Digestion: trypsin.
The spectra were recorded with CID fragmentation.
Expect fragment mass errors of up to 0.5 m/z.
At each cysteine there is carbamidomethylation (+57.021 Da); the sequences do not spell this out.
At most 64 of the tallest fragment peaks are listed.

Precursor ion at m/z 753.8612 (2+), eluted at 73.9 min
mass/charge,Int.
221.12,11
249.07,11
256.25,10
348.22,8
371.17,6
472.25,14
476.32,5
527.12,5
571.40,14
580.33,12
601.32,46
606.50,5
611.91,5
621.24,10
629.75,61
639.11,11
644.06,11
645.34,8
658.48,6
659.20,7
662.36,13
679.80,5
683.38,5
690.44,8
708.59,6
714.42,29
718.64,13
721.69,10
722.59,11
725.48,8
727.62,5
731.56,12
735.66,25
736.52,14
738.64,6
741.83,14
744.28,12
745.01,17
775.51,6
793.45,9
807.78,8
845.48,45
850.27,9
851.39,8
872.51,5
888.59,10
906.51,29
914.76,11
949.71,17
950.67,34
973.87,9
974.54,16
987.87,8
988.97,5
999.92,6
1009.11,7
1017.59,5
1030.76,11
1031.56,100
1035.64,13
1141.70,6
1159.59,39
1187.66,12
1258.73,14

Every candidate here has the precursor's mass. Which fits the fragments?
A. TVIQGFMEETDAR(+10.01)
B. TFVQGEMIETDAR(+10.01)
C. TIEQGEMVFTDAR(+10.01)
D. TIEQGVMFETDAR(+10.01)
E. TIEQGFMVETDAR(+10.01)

Candidate B, TFVQGEMIETDAR(+10.01).

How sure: secure
Annotated peaks: 221.12 [a2], 249.07 [b2], 256.25 [y2], 348.22 [b3], 371.17 [y3], 472.25 [y4], 476.32 [b4], 580.33 [y10^2], 601.32 [y5], 629.75 [y11^2], 645.34 [b6-NH3], 662.36 [b6], 714.42 [y6], 745.01 [parent-H2O^2], 775.51 [b7-H2O], 793.45 [b7], 845.48 [y7], 888.59 [b8-H2O], 906.51 [b8], 974.54 [y8], 1017.59 [b9-H2O], 1031.56 [y9], 1035.64 [b9], 1141.70 [y10-H2O], 1159.59 [y10], 1258.73 [y11]